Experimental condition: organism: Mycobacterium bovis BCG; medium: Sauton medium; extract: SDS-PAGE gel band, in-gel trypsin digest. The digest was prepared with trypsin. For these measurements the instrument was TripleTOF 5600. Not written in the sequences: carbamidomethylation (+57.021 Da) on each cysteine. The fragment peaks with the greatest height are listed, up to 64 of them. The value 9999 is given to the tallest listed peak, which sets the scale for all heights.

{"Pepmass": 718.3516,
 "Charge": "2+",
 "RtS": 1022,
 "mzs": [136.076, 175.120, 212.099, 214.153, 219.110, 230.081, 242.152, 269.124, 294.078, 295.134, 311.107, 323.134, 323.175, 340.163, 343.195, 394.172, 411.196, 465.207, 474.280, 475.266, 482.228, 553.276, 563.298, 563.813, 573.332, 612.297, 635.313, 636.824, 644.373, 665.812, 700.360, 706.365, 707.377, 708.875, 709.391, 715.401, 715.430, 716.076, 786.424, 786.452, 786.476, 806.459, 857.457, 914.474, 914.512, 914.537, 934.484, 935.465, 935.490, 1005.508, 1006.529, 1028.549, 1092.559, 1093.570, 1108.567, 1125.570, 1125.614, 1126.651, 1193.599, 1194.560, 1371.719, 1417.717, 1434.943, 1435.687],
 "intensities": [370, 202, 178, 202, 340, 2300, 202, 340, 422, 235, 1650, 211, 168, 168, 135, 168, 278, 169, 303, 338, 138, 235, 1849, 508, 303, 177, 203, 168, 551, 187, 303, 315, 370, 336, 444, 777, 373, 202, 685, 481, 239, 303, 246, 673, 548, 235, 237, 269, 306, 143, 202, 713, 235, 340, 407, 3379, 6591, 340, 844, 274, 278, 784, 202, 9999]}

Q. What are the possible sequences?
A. YM[+15.9949]PNGAAAAVGLER
Match probability: 0.99

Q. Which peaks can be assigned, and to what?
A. y12+ (1125.614), y12++ (563.298), b2+ (311.107), y7+ (715.401), y11+ (1028.549), y6+ (644.373), y10+ (914.512), y8+ (786.452), y12-NH3+ (1108.567), Imm-Y (136.076), internal PNG (269.124), y5+ (573.332), y1+ (175.120), internal AAV (242.152), internal PNGA (340.163), y13++ (636.824)

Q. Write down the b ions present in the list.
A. b2.